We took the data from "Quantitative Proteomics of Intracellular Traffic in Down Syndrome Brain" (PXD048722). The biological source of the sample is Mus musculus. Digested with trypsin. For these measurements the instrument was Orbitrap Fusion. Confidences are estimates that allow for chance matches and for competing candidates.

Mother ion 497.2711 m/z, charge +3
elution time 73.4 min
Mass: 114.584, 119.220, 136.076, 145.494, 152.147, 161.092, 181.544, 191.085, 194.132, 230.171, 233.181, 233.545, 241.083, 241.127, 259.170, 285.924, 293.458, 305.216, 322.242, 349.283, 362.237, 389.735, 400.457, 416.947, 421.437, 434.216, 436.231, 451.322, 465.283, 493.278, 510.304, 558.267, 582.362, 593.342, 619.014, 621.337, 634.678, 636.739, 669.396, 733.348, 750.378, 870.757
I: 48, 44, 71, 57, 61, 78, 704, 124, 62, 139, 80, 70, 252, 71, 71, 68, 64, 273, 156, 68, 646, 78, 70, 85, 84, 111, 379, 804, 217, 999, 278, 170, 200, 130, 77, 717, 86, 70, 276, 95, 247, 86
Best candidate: [+304.2071]-GMQEASMK[+304.2071], 0.99
Modifications: a TMTpro tag on the N-terminus and a TMTpro tag on K8
Intensity explained: 54%
Fragment matches: 451.322 (y1); 582.362 (y2); 669.396 (y3); 362.237 (b1); 493.278 (b2); 621.337 (b3); 750.378 (b4); 733.348 (b4-17); 465.283 (a2); 593.342 (a3); 305.216 (tag ion)